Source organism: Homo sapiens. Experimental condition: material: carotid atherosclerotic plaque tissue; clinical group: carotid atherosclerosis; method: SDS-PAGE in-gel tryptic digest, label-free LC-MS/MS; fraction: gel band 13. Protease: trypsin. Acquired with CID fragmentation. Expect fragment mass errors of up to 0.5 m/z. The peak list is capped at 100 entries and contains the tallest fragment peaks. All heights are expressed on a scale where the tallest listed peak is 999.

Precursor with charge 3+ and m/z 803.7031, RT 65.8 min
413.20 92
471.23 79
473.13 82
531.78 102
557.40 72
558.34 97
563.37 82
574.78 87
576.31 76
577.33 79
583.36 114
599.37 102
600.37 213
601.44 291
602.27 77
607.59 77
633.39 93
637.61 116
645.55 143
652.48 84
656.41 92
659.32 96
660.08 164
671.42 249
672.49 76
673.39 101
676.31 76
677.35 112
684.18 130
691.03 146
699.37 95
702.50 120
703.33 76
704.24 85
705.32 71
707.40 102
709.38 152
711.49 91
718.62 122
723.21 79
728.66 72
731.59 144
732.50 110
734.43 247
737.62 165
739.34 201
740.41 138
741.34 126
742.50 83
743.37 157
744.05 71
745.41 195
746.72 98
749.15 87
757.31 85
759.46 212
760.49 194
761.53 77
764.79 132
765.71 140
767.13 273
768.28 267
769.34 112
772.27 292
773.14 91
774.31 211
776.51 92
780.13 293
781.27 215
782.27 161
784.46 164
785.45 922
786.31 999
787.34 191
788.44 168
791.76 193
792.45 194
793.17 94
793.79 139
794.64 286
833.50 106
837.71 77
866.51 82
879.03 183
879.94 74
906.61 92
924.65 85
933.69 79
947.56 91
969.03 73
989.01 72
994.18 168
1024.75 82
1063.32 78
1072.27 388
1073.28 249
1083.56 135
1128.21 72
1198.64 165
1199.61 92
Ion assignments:
m/z 1083.56: y20++
m/z 471.23: y4-NH3
m/z 557.40: y5-H2O
Possible sequences:
1) ENFVM(+15.99)ESLPSVPSTEGNSQQGR | toss-up